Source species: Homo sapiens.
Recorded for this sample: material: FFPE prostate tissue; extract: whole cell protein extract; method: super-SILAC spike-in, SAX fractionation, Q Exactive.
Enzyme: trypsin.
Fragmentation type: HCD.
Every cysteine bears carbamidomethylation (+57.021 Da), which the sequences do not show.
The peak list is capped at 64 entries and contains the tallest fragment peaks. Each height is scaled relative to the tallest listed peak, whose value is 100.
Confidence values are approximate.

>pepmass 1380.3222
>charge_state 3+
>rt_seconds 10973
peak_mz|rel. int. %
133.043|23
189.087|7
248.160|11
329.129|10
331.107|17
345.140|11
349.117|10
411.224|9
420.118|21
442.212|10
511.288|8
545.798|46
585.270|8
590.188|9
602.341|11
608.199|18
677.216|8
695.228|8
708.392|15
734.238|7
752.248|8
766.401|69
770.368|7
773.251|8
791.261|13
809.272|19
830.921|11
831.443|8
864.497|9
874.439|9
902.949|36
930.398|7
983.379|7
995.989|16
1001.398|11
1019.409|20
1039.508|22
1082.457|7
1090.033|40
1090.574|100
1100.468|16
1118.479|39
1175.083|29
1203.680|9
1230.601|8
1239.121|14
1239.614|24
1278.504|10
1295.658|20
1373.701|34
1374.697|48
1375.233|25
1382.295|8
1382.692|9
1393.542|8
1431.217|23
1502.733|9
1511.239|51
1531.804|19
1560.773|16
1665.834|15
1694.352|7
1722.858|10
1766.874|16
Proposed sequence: STCSGDSGGPLVCN[+0.9840]GVLQGITSWGSEPCALPERPSLYTK
Chance of being right: 99%
Monoisotopic mass: 4137.9082 Da
Intensity explained: 77%
Backbone bonds with an ion: 26 of 38
Species: Homo sapiens
Residues whose order the peaks leave open: S1-T2, S4-D6, P10-L11, G15-V16, G19-I20, P27-A29, P31-E32, P34-L36, T38-K39
Peak annotations: 248.16 [y_2]; 411.22 [y_3]; 708.39 [y_6]; 864.50 [y_7]; 545.80 [y_9^2+]; 1203.68 [y_10]; 602.34 [y_10^2+]; 1531.80 [y_13]; 766.40 [y_13^2+]; 830.92 [y_14^2+]; 874.44 [y_15^2+]; 902.95 [y_16^2+]; 995.99 [y_17^2+]; 1039.51 [y_18^2+]; 1090.03 [y_19^2+]; 1175.08 [y_21^2+]; 1239.12 [y_22^2+]; 1295.66 [y_23^2+]; 1373.70 [y_25^2+]; 1431.22 [y_26^2+]; 1511.24 [y_27^2+]; 1560.77 [y_28^2+]; 1665.83 [y_30^2+]; 1694.35 [y_31^2+]; 1722.86 [y_32^2+]; 189.09 [b_2]; 349.12 [b_3]; 608.20 [b_6]; 695.23 [b_7]; 752.25 [b_8]; 809.27 [b_9]; 1019.41 [b_11]; 1118.48 [b_12]; 1278.50 [b_13]; 1393.54 [b_14]; 1230.60 [y_22-17^2+]; 1502.73 [y_27-17^2+]; 331.11 [b_3-18]; 590.19 [b_6-18]; 677.22 [b_7-18]; 734.24 [b_8-18]; 791.26 [b_9-18]; 1001.40 [b_11-18]; 1100.47 [b_12-18]; 329.13 [int. PCA]; 420.12 [int. CSGD]; 442.21 [int. PCAL]; 585.27 [int. PLVCN[+0.9840]]; 133.04 [imm C(cam)]; 1239.61 [y_22^2+ isotope]